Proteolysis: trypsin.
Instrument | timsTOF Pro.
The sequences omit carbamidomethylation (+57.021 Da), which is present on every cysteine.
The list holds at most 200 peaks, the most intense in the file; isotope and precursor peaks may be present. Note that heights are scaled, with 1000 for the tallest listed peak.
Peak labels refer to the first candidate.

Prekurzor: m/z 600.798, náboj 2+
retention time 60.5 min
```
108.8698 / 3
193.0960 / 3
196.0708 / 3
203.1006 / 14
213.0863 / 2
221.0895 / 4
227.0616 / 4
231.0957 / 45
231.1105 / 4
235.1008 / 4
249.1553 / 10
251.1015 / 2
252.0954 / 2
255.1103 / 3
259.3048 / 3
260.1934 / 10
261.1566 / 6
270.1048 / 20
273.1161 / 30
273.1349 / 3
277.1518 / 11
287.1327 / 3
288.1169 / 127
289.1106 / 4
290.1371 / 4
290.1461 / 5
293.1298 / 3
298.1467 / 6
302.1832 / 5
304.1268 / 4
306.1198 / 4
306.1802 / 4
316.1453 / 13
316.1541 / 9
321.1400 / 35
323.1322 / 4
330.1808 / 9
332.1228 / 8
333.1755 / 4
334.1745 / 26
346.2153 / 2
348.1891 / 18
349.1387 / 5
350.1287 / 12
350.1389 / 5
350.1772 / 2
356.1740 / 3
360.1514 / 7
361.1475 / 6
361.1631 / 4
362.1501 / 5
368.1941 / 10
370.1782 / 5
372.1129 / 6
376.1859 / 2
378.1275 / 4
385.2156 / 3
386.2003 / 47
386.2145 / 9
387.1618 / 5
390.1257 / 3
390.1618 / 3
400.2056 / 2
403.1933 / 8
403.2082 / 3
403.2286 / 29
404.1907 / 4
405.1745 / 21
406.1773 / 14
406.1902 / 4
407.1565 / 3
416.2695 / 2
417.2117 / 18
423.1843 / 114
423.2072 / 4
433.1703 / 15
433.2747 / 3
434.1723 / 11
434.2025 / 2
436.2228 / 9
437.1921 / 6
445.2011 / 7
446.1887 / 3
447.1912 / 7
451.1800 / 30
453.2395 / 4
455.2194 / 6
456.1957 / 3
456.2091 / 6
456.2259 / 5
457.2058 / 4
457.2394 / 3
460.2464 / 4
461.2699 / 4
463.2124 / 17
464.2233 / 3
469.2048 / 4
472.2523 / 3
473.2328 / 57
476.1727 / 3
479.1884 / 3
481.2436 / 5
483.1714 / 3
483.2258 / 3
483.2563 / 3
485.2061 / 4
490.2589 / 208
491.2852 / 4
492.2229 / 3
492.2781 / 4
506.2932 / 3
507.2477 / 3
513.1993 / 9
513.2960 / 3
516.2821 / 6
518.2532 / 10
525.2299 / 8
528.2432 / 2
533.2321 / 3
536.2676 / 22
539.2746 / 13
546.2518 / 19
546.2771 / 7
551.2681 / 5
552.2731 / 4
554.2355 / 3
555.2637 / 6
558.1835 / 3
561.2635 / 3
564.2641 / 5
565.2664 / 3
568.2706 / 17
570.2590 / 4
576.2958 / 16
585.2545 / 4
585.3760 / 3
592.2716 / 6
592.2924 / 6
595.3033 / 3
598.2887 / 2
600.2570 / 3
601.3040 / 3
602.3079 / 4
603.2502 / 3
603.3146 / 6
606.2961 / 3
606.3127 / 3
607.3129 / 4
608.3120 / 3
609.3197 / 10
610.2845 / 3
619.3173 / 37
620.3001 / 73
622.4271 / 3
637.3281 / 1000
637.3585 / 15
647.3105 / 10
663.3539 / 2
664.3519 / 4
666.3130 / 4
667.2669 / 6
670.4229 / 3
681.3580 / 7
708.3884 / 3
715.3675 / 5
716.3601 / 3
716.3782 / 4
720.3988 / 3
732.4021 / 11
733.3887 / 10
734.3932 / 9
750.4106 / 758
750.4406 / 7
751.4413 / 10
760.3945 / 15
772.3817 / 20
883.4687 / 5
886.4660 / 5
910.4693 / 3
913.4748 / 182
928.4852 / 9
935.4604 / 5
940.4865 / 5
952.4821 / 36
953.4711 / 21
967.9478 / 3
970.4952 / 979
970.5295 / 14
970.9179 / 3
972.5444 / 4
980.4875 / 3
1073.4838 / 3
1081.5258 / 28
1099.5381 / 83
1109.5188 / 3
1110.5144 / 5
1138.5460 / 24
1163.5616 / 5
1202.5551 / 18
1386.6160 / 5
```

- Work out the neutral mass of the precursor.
  It comes to 1199.581 Da, via (m/z − 1.00728) × 2.

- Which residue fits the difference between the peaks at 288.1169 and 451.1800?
  They sit 163.0631 apart, and that matches tyrosine (Y) (residue mass 163.0633).

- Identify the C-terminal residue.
  It is arginine (R).

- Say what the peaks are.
  y5 637.3281 | y8 970.4952 | y6 750.4106 | y4 490.2589 | y7 913.4748 | b3 288.1169 | a4 423.1843 | y9 1099.5381 | y5-NH3 620.3001 | y4-NH3 473.2328 | y3-NH3 386.2003 | b2 231.0957 | y5-H2O 619.3173 | y8-H2O 952.4821 | b4 451.1800 | y2-NH3 273.1161 | y3 403.2286 | y9-H2O 1081.5258 | int GYI 334.1745 | a5 536.2676 | y8-NH3 953.4711 | b3-H2O 270.1048 | b5-H2O 546.2518 | int IFS 348.1891 | b4-H2O 433.1703 | a2 203.1006 | int YI 277.1518 | y6-H2O 732.4021 | y6-NH3 733.3887 | int IFS-H2O 330.1808 | y6-NH3 13C 734.3932 | int IF 261.1566 | int GYIF 481.2436 | y2 290.1461 | b5 564.2641 | int GY 221.0895 | y4-H2O 472.2523 | y7++ 457.2394 | b5 13C 565.2664 | y3-H2O 385.2156 | int GY-CO 193.0960 | b2-H2O 213.0863

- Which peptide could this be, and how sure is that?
  1) TEGYIFSLDR - 99%